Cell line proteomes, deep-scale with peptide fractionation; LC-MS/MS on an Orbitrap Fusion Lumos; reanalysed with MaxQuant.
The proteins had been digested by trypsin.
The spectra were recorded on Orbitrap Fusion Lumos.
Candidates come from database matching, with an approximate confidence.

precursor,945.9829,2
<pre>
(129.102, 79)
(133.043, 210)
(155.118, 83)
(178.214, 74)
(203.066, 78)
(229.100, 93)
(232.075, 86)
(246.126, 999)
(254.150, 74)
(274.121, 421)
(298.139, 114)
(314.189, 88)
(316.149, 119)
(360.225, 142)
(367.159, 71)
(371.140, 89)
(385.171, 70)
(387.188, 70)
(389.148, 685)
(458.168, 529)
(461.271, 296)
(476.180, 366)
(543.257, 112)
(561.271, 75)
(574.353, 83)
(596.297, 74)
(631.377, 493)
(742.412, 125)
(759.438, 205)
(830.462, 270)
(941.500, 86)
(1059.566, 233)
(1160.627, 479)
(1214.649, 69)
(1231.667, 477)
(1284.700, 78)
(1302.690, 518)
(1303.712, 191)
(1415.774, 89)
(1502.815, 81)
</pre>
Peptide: C[Carbamidomethyl]LDSIAATTQAQGLTNVK, 0.99
PTMs: carbamidomethylation on C1
Molecular formula: C78H135N23O29S
Precursor mass error: -0.2 ppm
Share of listed intensity explained: 87%
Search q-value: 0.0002
Precursor neutral mass: 1889.951 Da
Fragment annotation:
| m/z | ion |
|---|---|
| 129.102 | y1-H2O |
| 133.043 | a1 |
| 203.066 | internal DS |
| 246.126 | a2 |
| 274.121 | b2 |
| 298.139 | internal LDS-H2O |
| 316.149 | internal LDS |
| 360.225 | y3 |
| 371.140 | b3-H2O |
| 387.188 | internal DSIA |
| 389.148 | b3 |
| 458.168 | b4-H2O |
| 461.271 | y4 |
| 476.180 | b4 |
| 574.353 | y5 |
| 631.377 | y6 |
| 742.412 | y7-NH3 |
| 759.438 | y7 |
| 830.462 | y8 |
| 941.500 | y9-NH3 |
| 1059.566 | y10 |
| 1160.627 | y11 |
| 1214.649 | y12-NH3 |
| 1231.667 | y12 |
| 1284.700 | y13-H2O |
| 1302.690 | y13 |
| 1415.774 | y14 |
| 1502.815 | y15 |